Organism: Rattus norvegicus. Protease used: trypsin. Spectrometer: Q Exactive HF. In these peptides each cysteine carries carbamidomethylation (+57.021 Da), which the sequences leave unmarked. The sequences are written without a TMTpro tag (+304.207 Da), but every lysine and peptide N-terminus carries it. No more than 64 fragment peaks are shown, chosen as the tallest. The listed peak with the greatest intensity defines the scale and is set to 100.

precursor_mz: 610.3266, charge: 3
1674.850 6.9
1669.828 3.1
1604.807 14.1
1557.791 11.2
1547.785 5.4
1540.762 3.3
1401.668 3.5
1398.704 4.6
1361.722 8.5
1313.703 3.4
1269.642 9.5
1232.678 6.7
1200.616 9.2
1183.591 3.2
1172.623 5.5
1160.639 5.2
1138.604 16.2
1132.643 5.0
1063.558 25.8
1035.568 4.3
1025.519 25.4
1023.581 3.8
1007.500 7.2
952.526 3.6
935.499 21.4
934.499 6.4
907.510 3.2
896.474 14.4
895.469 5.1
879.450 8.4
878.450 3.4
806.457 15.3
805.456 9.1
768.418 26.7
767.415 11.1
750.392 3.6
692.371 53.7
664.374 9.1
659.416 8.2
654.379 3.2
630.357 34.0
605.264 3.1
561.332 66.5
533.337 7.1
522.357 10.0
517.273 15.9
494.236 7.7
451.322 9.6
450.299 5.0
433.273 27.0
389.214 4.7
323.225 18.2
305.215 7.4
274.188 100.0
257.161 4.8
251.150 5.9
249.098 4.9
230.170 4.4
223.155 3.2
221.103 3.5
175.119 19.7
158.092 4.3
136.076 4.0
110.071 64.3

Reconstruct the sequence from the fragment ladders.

The precursor has m/z 610.3266 and charge 3+, which gives a neutral mass of 1827.958 Da.

y ladder as read from the C-terminus, with water plus a proton (19.018) as the base:
y1 175.119: +156.101 = R
y2 274.188: +99.069 = V
y3 389.214: +115.026 = D
y4 517.273: +128.059 = Q
y5 630.357: +113.084 = L/I
y6 767.415: +137.058 = H
y7 895.469: +128.054 = Q
Mass difference, last y ion to MH+: 933.50 = residues left unassigned

We read the b series from the N-terminus, starting from a proton (1.007):
b1 433.273: +432.266 = Q with the terminal +304.21
b2 561.332: +128.059 = Q
b3 692.371: +131.039 = M
b4 805.456: +113.085 = L/I
b5 934.499: +129.043 = E

Record: peptide QQMLEQHLQDVR, matched; mass 1827.959 Da, calculated. The steps do not tell L from I, so the letters chosen there are not shown by the ladders.

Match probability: 0.99
Ion assignments: {"274.188": "y2", "561.332": "b2", "110.071": "imm(H)", "692.371": "b3", "630.357": "y5", "433.273": "b1", "175.119": "y1", "517.273": "y4", "767.415": "y6", "664.374": "a3", "805.456": "b4", "494.236": "internal-HLQD", "305.215": "cleaved tag", "1007.500": "y8-NH3", "533.337": "a2", "934.499": "b5", "251.150": "internal-HL", "895.469": "y7", "257.161": "y2-NH3", "389.214": "y3", "158.092": "y1-NH3", "750.392": "y6-NH3", "878.450": "y7-NH3", "223.155": "internal-HL-CO"}